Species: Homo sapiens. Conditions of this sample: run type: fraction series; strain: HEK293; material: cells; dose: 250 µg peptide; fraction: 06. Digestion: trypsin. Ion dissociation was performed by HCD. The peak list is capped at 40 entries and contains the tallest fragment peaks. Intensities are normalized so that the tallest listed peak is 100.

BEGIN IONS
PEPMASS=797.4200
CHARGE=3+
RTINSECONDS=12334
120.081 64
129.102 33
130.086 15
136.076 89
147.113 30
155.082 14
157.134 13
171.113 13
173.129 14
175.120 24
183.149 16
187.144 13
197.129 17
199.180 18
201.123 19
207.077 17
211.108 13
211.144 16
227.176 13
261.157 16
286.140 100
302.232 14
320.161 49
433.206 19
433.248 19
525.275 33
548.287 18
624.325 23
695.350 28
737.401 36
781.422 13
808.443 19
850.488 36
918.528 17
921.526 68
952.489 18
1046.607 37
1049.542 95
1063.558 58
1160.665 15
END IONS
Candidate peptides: {"MIHELLLALSGYPGSIFTWNK": 0.99}
Modified residues: none
Formula: C113H172N26O29S
Theoretical neutral mass: 2389.2504 Da
Precursor mass error: -5.1 ppm
Matched intensity: 60%
Bond coverage: 11 of 20
Neutral mass: 2389.238 Da
Order not shown by the fragments: M1-L5, L9-Y12, G14-S15, T18-W19
Assignments: y(9) (1049.542) | immonium Y (136.076) | b(8) (921.526) | immonium F (120.081) | b(7) (850.488) | b(6) (737.401) | y(9)^2+ (525.275) | y(1)-18 (129.102) | y(1) (147.113) | y(5) (695.350) | b(5) (624.325) | y(6) (808.443) | int LS (201.123) | y(4) (548.287) | y(8) (952.489) | int LL-28 (199.180) | y(2) (261.157) | b(11)-18 (1160.665) | y(1)-17 (130.086) | int LS-28 (173.129) | int PG (155.082) | int LL (227.176)